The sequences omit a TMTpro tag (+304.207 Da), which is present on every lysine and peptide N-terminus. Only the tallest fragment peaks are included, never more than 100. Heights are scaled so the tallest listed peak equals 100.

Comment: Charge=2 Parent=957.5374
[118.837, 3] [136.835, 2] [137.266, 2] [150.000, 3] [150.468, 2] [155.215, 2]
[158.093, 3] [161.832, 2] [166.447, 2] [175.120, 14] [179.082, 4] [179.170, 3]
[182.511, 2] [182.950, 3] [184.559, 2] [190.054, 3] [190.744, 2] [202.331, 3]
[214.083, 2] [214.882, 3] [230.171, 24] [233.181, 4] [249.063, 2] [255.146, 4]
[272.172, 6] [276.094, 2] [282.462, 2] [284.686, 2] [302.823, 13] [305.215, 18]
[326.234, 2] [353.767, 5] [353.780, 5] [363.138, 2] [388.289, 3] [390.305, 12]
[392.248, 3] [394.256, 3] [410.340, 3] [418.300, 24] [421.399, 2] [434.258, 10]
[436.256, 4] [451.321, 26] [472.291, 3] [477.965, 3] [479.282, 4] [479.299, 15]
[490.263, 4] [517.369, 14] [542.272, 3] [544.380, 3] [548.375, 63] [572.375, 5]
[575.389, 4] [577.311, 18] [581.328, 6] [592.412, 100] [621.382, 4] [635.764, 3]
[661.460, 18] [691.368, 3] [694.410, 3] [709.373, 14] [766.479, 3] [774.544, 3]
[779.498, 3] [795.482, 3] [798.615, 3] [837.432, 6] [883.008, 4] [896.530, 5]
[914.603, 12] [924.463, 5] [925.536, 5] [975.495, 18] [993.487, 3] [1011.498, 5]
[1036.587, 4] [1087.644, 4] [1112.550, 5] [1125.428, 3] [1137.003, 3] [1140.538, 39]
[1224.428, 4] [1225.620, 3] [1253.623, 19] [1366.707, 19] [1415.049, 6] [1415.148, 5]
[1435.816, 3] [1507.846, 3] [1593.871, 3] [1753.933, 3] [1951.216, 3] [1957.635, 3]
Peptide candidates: {"SSTEQSSEILPK": "probable, 90%"}
Calculated mass: 1913.0603 Da
Precursor error: -0.0 ppm
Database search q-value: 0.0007
Neutral mass: 1913.060 Da
Identified fragments:
cleaved tag: 305.22
b1: 392.25
y1: 451.32
b2: 479.28
y2: 548.38
y3: 661.46
b4-H2O: 691.37
b4: 709.37
y4: 774.54
b5: 837.43
b6: 924.46
b7-H2O: 993.49
b7: 1011.50
a8: 1112.55
b8: 1140.54
a9: 1225.62
b9: 1253.62
b10: 1366.71
y10: 1435.82

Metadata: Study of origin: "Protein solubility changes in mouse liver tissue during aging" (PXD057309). This sample is of Mus musculus origin. Sample conditions: run type: fraction series; material: liver; fraction: 31. The sample was digested using trypsin. The peptide ions were fragmented by HCD; the mass spectrometer was Orbitrap Exploris 480.